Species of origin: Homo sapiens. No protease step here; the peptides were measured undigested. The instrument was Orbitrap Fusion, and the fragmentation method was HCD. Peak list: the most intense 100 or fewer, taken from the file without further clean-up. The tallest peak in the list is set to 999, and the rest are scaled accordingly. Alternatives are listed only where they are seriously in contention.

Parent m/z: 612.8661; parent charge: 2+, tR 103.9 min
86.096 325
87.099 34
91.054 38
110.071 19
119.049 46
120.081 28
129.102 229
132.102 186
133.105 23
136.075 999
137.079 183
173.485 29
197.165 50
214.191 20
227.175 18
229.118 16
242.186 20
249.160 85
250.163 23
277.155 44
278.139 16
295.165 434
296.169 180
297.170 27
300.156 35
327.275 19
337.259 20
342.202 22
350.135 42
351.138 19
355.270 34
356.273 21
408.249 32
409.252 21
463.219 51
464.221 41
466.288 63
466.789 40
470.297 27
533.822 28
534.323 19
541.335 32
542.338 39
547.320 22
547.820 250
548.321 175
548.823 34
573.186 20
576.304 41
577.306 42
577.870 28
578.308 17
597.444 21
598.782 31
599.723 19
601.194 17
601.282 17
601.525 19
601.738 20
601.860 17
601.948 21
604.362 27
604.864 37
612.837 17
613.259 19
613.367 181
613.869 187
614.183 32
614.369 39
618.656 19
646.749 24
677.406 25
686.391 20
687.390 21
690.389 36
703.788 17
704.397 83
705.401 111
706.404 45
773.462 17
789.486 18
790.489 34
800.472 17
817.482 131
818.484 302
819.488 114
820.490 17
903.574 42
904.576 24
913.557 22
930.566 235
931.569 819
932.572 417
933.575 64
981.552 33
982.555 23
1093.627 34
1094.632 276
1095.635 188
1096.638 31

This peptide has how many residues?
The peptide is 10 residues long.

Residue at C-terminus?
L/I = leucine or isoleucine.

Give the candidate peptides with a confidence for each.
KLLDAYLLYI
ID confidence: confident

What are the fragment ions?
132.102 [y1+]; 295.165 [y2+]; 408.249 [y3+]; 242.186 [b2+]; 355.270 [b3+]; 470.297 [b4+]; 541.335 [b5+]; 704.397 [b6+]; 817.482 [b7+]; 930.566 [b8+]; 1093.627 [b9+]; 547.320 [b9++]; 277.155 [y2-H2O+]; 337.259 [b3-H2O+]; 686.391 [b6-H2O+]; 214.191 [a2+]; 327.275 [a3+]; 789.486 [a7+]; 227.175 [internal LL]; 229.118 [internal LD]; 300.156 [internal LDA]; 342.202 [internal LLD]; 350.135 [internal DAY]; 463.219 [internal LDAY]; 86.096 [imm(L/I)]; 136.075 [imm(Y)]; 87.099 [imm(L/I) iso1]; 133.105 [y1+ iso1]; 137.079 [imm(Y) iso1]; 296.169 [y2+ iso1]; 297.170 [y2+ iso2]; 351.138 [internal DAY iso1]

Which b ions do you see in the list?
b2, b3, b4, b5, b6, b7, b8 and b9.

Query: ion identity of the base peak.
The peak at m/z 136.075 is imm(Y): the immonium ion of tyrosine.